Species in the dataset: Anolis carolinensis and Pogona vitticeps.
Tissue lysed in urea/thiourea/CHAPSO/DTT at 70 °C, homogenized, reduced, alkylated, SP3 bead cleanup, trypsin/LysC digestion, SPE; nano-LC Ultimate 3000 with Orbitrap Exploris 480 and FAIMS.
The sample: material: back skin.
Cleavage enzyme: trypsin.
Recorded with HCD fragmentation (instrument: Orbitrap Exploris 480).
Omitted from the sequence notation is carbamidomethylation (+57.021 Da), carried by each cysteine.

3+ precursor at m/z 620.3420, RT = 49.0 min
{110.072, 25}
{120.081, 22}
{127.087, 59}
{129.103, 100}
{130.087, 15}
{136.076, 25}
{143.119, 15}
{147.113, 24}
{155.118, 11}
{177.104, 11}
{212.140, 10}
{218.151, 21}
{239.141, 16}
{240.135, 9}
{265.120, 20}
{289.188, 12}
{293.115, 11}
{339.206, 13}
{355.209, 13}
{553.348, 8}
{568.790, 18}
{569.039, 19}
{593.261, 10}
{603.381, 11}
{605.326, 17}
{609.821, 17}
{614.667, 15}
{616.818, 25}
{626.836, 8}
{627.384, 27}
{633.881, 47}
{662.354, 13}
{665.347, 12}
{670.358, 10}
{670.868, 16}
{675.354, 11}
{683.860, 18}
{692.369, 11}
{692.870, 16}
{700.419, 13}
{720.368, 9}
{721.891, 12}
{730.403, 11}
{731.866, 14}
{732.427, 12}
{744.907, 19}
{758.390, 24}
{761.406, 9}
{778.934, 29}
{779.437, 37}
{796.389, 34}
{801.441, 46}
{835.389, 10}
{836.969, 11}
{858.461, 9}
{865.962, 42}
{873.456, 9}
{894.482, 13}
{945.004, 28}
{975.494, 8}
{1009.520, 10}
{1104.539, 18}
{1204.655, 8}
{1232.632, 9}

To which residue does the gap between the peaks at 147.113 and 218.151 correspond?
A residue mass of 71.037, that of alanine (A), matches the observed gap of 71.038.

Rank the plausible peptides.
KEGYDLRADAIPIQAAK
Reliability: 99%
Close rivals: nothing close

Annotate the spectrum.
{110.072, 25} unknown
{120.081, 22} unknown
{127.087, 59} unknown
{129.103, 100} y1-H2O
{130.087, 15} y1-NH3
{136.076, 25} immonium Y
{143.119, 15} unknown
{147.113, 24} y1
{155.118, 11} unknown
{177.104, 11} unknown
{212.140, 10} unknown
{218.151, 21} y2
{239.141, 16} unknown
{240.135, 9} b2-H2O
{265.120, 20} unknown
{289.188, 12} y3
{293.115, 11} unknown
{339.206, 13} internal PIQ
{355.209, 13} unknown
{553.348, 8} unknown
{568.790, 18} unknown
{569.039, 19} unknown
{593.261, 10} b5
{603.381, 11} unknown
{605.326, 17} unknown
{609.821, 17} unknown
{614.667, 15} precursor-NH3(3+)
{616.818, 25} b11(2+)
{626.836, 8} unknown
{627.384, 27} y6
{633.881, 47} y12(2+)
{662.354, 13} unknown
{665.347, 12} b12(2+)
{670.358, 10} unknown
{670.868, 16} unknown
{675.354, 11} unknown
{683.860, 18} unknown
{692.369, 11} unknown
{692.870, 16} unknown
{700.419, 13} unknown
{720.368, 9} unknown
{721.891, 12} b13(2+)
{730.403, 11} unknown
{731.866, 14} unknown
{732.427, 12} unknown
{744.907, 19} unknown
{758.390, 24} unknown
{761.406, 9} unknown
{778.934, 29} unknown
{779.437, 37} unknown
{796.389, 34} unknown
{801.441, 46} y15(2+)
{835.389, 10} unknown
{836.969, 11} unknown
{858.461, 9} unknown
{865.962, 42} y16(2+)
{873.456, 9} unknown
{894.482, 13} unknown
{945.004, 28} unknown
{975.494, 8} unknown
{1009.520, 10} unknown
{1104.539, 18} unknown
{1204.655, 8} unknown
{1232.632, 9} b11

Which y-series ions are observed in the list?
y1, y2, y3, y6, y12, y15 and y16.